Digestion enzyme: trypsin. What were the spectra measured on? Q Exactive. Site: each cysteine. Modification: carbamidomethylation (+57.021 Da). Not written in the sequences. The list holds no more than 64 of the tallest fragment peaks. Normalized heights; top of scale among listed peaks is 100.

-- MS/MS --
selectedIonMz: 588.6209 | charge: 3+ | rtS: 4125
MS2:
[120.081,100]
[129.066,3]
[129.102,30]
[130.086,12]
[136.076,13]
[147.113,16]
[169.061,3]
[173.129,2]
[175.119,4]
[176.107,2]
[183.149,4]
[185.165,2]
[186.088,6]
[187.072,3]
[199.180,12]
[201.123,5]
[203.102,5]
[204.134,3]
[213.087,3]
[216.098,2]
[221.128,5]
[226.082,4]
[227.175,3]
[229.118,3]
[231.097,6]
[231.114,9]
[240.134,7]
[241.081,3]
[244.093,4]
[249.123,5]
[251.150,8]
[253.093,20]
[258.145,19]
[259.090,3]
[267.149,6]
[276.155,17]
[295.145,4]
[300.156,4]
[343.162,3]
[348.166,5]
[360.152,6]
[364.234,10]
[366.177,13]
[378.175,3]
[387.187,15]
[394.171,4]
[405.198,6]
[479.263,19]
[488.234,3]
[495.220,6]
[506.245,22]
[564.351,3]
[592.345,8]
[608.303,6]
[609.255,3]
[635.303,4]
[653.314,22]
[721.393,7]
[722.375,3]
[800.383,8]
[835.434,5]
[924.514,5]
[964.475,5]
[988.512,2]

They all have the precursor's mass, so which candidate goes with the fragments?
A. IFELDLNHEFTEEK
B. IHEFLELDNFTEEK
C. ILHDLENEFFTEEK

Candidate C: ILHDLENEFFTEEK. The counts of b and y ions that match are 6 for A, 7 for B and 15 for C.

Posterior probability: 0.99
What each peak is: F immonium = 120.081 | y1-H2O+ = 129.102 | y1-NH3+ = 130.086 | y1+ = 147.113 | a2+ = 199.180 | internal DL-CO = 201.123 | y3++ = 203.102 | internal TE-H2O = 213.087 | internal EN-CO = 216.098 | internal FT-CO = 221.128 | internal EN-H2O = 226.082 | b2+ = 227.175 | internal DL = 229.118 | internal TE = 231.097 | internal FT-H2O = 231.114 | b4++ = 240.134 | internal EN = 244.093 | internal FT = 249.123 | internal LH = 251.150 | internal HD = 253.093 | y2-H2O+ = 258.145 | internal FF-CO = 267.149 | y2+ = 276.155 | internal FF = 295.145 | b3+ = 364.234 | internal LHD = 366.177 | y3-H2O+ = 387.187 | y3+ = 405.198 | b4+ = 479.263 | y4-H2O+ = 488.234 | internal HDLE = 495.220 | y4+ = 506.245 | a5+ = 564.351 | b5+ = 592.345 | y5-H2O+ = 635.303 | y5+ = 653.314 | b6+ = 721.393 | y6+ = 800.383 | b7+ = 835.434 | b8+ = 964.475